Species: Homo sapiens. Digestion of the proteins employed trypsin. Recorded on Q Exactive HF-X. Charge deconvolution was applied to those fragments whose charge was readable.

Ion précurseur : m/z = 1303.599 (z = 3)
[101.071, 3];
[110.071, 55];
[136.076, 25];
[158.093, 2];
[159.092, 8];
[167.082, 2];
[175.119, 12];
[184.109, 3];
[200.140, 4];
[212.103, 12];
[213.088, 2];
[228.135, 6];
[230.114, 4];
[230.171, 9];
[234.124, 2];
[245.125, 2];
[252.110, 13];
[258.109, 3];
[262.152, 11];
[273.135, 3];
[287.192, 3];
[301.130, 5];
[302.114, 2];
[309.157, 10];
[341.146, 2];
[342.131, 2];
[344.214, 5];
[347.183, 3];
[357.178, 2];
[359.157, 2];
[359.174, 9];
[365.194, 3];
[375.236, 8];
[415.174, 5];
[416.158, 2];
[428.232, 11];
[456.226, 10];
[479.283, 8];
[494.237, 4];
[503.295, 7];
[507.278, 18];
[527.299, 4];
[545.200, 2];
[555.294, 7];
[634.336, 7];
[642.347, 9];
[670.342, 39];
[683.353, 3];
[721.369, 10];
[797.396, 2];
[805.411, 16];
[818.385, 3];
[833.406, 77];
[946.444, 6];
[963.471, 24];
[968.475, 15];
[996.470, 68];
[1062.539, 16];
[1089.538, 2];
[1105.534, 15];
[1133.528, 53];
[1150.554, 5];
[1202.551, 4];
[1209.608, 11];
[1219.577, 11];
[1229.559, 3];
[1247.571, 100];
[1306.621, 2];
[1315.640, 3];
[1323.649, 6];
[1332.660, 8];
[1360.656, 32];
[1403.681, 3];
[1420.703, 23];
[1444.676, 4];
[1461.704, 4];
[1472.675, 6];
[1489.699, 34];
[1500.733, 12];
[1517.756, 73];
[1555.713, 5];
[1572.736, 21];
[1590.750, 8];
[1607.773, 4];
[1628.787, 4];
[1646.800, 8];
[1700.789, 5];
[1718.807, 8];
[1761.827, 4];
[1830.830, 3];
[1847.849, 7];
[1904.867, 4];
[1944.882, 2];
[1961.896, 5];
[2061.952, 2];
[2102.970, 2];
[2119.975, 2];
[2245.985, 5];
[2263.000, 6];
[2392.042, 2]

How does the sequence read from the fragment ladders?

The precursor's neutral mass is 3907.775 Da, given m/z 1303.599 and charge 3+.

y series, C-terminal end first, starting from the mass of water plus a proton (19.018):
y1 175.119: +156.101 = R
y2 262.152: +87.033 = S
y3 375.236: +113.084 = L/I
y4 503.295: +128.059 = Q
y5 634.336: +131.041 = M
y6 721.369: +87.033 = S
y8 963.471: +242.102 = tentatively N + Q, order unknown
y9 1062.539: +99.068 = V
y10 1209.608: +147.069 = F
y11 1323.649: +114.041 = N
y12 1420.703: +97.054 = P
y13 1517.756: +97.053 = P
y14 1646.800: +129.044 = E
y15 1761.827: +115.027 = D
y ion 2061.952: +300.125 = tentatively H + Y, or N + W, order unknown
End of the y ladder to MH+: 1846.83 = residues not identified by this step

We read the b series from the N-terminus, starting from a proton (1.007):
b1 287.192: +286.185 = G with the terminal +229.16
b2 344.214: +57.022 = G
b3 507.278: +163.064 = Y
b4 670.342: +163.064 = Y
b5 833.406: +163.064 = Y
b6 996.470: +163.064 = Y
b7 1133.528: +137.058 = H
b8 1247.571: +114.043 = N
b9 1360.656: +113.085 = L/I
b10 1489.699: +129.043 = E
b11 1590.750: +101.051 = T
b12 1718.807: +128.057 = Q
b13 1847.849: +129.042 = E
b14 1904.867: +57.018 = G
b15 1961.896: +57.029 = G
b17 2263.000: +301.104 = tentatively D + W, order unknown
b18 2392.042: +129.042 = E

Between the cleavages of b 1961.896 and y 1761.827, by the precursor mass: 186.07 = W

So far the sequence reads (tmt)-GGYYYYHNLETQEGGWDEPPNFV<gap 242.102>SMQLSR, with masses in place of the unread parts. Read L as L or I.

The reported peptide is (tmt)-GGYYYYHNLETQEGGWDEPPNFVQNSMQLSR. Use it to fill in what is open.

Gap 242.102 -> QN (242.102)
Total: 3907.774 Da calculated, 3907.775 Da from the precursor.

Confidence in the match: almost certain
Interpreted peaks:
- 175.119: y1
- 262.152: y2
- 375.236: y3
- 503.295: y4
- 634.336: y5
- 721.369: y6
- 963.471: y8
- 1062.539: y9
- 1209.608: y10
- 1323.649: y11
- 1420.703: y12
- 1517.756: y13
- 1646.800: y14
- 1761.827: y15
- 2061.952: y18
- 287.192: b1
- 344.214: b2
- 507.278: b3
- 670.342: b4
- 833.406: b5
- 996.470: b6
- 1133.528: b7
- 1247.571: b8
- 1360.656: b9
- 1489.699: b10
- 1590.750: b11
- 1718.807: b12
- 1847.849: b13
- 1904.867: b14
- 1961.896: b15
- 2263.000: b17
- 2392.042: b18
- 158.093: y1-NH3
- 245.125: y2-NH3
- 309.157: y5-NH3++
- 818.385: y7-NH3
- 946.444: y8-NH3
- 1306.621: y11-NH3
- 1403.681: y12-NH3
- 1500.733: y13-NH3
- 1628.787: y14-H2O
- 1229.559: b8-H2O
- 1472.675: b10-NH3
- 1572.736: b11-H2O
- 1700.789: b12-H2O
- 1830.830: b13-NH3
- 1944.882: b15-NH3
- 2245.985: b17-NH3
- 479.283: a3
- 642.347: a4
- 805.411: a5
- 968.475: a6
- 1105.534: a7
- 1219.577: a8
- 1332.660: a9
- 1461.704: a10
- 184.109: int. PN-CO
- 200.140: int. NL-CO
- 212.103: int. PN
- 228.135: int. NL
- 230.114: int. TQ
- 252.110: int. HN
- 258.109: int. QE
- 273.135: int. YH-CO
- 301.130: int. YH
- 302.114: int. WD
- 341.146: int. ETQ-H2O
- 342.131: int. DEP
- 357.178: int. NLE
- 359.157: int. ETQ
- 359.174: int. PNF
- 365.194: int. HNL
- 415.174: int. YHN
- 416.158: int. GGWD
- 456.226: int. PPNF
- 494.237: int. HNLE
- 555.294: int. PPNFV
- 683.353: int. PPNFVQ
- 101.071: immonium Q
- 110.071: immonium H
- 136.076: immonium Y
- 159.092: immonium W
- 230.171: whole tag